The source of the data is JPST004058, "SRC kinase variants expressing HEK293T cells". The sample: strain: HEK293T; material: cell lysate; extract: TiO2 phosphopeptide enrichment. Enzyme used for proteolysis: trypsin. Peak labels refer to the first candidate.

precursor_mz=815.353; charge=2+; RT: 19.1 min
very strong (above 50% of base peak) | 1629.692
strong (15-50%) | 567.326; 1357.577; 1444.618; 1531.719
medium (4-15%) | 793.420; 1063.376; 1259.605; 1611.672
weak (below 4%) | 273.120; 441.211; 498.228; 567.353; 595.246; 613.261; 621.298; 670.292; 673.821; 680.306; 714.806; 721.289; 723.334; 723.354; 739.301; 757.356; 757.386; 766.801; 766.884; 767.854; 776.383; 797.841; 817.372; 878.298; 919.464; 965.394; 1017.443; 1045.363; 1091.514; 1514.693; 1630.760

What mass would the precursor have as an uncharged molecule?
Result 1628.691 Da; calc: (m/z − 1.00728) × 2.

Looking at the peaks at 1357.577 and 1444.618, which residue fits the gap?
The interval measures 87.041 and matches serine (S), residue mass 87.032.

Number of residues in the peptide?
The peptide has 16 residues.

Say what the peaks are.
567.326 (y5); 793.420 (y7); 1017.443 (y9); 595.246 (y11++); 1357.577 (y13); 1444.618 (y14); 273.120 (b3); 441.211 (b5); 498.228 (b6); 613.261 (b7); 670.292 (b8); 1063.376 (b11); 776.383 (y7-NH3); 919.464 (y9-H3PO4); 1091.514 (y11-H3PO4); 1259.605 (y13-H3PO4); 673.821 (y14-H3PO4++); 739.301 (b9-H3PO4); 965.394 (b11-H3PO4); 1045.363 (b11-H2O); 1629.692 (p)

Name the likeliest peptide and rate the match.
GQSPAGDGS(ph)PEPPTPR, firm, 99%

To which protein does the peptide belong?
Nucleolar protein 6 (NOL6, Q9H6R4), residues 281 to 296.

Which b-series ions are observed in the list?
b3, b5, b6, b7, b8 and b11.

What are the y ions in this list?
y5, y7, y9, y11, y13 and y14.

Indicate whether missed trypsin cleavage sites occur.
None were missed.